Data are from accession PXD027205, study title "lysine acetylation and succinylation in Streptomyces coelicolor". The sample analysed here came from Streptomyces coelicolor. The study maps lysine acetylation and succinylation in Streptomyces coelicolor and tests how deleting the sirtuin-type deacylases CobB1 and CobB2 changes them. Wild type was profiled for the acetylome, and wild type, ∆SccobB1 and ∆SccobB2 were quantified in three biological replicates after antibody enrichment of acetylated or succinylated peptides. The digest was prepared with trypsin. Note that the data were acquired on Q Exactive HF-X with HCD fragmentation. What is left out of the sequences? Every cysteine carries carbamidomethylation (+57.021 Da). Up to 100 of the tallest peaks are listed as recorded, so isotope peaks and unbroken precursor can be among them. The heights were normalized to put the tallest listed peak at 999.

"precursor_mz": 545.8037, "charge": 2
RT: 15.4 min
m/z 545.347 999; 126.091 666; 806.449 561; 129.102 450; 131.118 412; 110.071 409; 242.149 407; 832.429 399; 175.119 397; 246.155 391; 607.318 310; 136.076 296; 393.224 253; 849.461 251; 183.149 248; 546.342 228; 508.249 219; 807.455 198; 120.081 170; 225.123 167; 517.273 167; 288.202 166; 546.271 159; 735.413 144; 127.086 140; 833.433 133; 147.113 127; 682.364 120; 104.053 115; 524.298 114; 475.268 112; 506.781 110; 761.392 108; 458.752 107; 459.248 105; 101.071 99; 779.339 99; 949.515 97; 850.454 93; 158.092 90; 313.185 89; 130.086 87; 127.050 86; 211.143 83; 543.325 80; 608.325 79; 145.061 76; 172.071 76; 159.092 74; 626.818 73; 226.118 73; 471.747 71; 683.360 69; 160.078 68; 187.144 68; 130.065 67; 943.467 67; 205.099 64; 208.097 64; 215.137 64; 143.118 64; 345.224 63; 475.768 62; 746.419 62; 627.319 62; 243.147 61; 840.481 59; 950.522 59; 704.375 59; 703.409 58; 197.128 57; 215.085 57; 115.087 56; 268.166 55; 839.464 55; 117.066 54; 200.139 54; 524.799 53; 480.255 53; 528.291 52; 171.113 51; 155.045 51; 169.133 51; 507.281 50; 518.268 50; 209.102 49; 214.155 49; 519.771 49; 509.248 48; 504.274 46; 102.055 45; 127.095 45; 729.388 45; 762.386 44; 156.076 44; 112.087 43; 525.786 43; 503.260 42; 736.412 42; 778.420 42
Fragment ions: 175.12 is y(1), 393.22 is y(3), 508.25 is y(4), 607.32 is y(5), 778.42 is y(6), 849.46 is y(7), 242.15 is b(2), 313.19 is b(3), 458.75 is b(8)^2, 158.09 is y(1)-17, 761.39 is y(6)-17, 832.43 is y(7)-17, 480.26 is y(8)-18^2, 225.12 is b(2)-17, 214.16 is a(2), 101.07 is imm. Q, 112.09 is imm. R-17, 120.08 is imm. F, 509.25 is y(4) 13C, 608.33 is y(5) 13C, 833.43 is y(7)-17 13C
Top candidate: LQAK[Carbamyl]VDAFR (good, 90%)
Monoisotopic mass: 1089.5931 Da
Precursor mass error: -0.2 ppm
Backbone bonds with an ion: 6 of 8
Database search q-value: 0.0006
Measured neutral mass: 1089.593 Da